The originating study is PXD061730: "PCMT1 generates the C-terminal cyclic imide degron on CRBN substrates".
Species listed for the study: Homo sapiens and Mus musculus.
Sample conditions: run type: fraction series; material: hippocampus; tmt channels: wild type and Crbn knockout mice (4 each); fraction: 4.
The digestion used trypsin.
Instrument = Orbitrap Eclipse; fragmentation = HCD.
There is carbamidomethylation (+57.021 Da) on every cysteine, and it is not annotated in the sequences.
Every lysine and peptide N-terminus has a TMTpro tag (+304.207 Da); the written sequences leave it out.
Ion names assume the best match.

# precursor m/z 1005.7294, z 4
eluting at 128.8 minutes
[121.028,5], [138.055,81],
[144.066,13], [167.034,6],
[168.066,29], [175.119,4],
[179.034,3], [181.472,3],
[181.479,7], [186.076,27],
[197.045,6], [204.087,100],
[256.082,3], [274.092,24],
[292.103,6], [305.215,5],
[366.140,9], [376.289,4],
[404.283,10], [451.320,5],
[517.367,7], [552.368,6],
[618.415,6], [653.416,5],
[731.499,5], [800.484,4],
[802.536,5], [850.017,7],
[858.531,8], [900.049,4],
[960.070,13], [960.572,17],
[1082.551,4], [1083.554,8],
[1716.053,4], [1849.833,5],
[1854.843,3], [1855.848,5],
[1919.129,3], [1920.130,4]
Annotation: 451.320 y1 +K, 552.368 y2 +T, 653.416 y3 +T, 800.484 y4 +F, 404.283 b1 +V, 517.367 b2 +L, 618.415 b3 +T, 731.499 b4 +L, 802.536 b5 +A, 376.289 a1, 138.055 HexNAc fragment, 144.066 HexNAc fragment, 168.066 HexNAc-2H2O, 186.076 HexNAc-H2O, 204.087 HexNAc, 274.092 NeuAc-H2O, 292.103 NeuAc, 366.140 HexHexNAc, 858.531 Y0^2, 960.070 Y1^2, 1716.053 Y0, 1919.129 Y1, 305.215 tag ion, 960.572 Y1^2 iso1, 1920.130 Y1 iso1
Interpretation: VLTLANFTTK carrying about 2304 Da of N-glycan of unsettled composition (0.90)
Precursor neutral mass: 4018.888 Da